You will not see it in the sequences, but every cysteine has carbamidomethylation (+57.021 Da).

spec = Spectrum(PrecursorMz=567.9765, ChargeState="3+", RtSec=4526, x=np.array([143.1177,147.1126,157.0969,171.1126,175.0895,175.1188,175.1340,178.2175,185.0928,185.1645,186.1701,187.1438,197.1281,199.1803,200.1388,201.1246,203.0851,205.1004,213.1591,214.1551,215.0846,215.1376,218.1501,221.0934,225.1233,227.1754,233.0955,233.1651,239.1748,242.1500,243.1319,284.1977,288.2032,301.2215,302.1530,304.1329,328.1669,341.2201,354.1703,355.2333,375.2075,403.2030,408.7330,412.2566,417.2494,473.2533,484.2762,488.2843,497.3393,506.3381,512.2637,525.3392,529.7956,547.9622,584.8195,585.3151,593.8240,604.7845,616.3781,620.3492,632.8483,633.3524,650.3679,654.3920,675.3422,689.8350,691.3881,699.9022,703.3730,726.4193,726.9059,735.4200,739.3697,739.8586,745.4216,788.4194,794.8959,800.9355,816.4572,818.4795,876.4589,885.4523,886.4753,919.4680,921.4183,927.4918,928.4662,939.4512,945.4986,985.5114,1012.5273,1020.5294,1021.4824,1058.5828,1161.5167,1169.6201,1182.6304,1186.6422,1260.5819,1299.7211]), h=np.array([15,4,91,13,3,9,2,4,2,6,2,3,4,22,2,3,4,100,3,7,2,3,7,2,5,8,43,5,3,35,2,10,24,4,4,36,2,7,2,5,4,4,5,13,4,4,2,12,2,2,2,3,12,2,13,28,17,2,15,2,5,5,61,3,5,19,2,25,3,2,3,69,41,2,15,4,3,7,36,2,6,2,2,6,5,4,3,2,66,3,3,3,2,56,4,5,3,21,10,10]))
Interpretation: TMAVLQIEAEKAELR [0.99]
Mods: none; Elemental formula: C73H128N20O24S; Error: -3.2 ppm; Backbone bonds with an ion: 14 of 14; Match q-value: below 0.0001; Neutral mass: 1700.908 Da; Order not shown by the fragments: none
Ion assignments: 143.1177 (AV-CO internal) | 171.1126 (AV internal) | 175.0895 (MA-CO internal) | 175.1188 (y1) | 185.1645 (VL-CO internal) | 186.1701 (VL-CO internal 13C) | 200.1388 (KA internal) | 203.0851 (MA internal) | 205.1004 (a2) | 213.1591 (VL internal) | 214.1551 (LQ-CO internal) | 215.0846 (b2-H2O) | 215.1376 (IE-CO internal) | 225.1233 (IE-H2O internal) | 233.0955 (b2) | 242.1500 (LQ internal) | 243.1319 (IE internal) | 284.1977 (AVL internal) | 288.2032 (y2) | 302.1530 (MAV internal) | 304.1329 (b3) | 341.2201 (VLQ internal) | 355.2333 (LQI internal) | 375.2075 (a4) | 403.2030 (b4) | 408.7330 (y7^2) | 412.2566 (AVLQ internal) | 417.2494 (y3) | 473.2533 (y8^2) | 484.2762 (LQIE internal) | 488.2843 (y4) | 529.7956 (y9^2) | 584.8195 (y10-H2O^2) | 585.3151 (y10-NH3^2) | 593.8240 (y10^2) | 616.3781 (y5) | 650.3679 (y11^2) | 691.3881 (y12-NH3^2) | 699.9022 (y12^2) | 726.4193 (y13-H2O^2) | 726.9059 (y13-NH3^2) | 735.4200 (y13^2) | 745.4216 (y6) | 800.9355 (y14^2) | 816.4572 (y7) | 886.4753 (b8) | 927.4918 (y8-H2O) | 928.4662 (y8-NH3) | 945.4986 (y8) | 1058.5828 (y9) | 1169.6201 (y10-NH3) | 1186.6422 (y10) | 1299.7211 (y11)

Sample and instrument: Sample from Homo sapiens. Conditions of this sample: material: retinal pigment epithelium, organelle-enriched fraction; clinical group: no AMD (Minnesota Grading System stage 1). Protein cleavage by trypsin. Acquisition instrument: Orbitrap Fusion Lumos.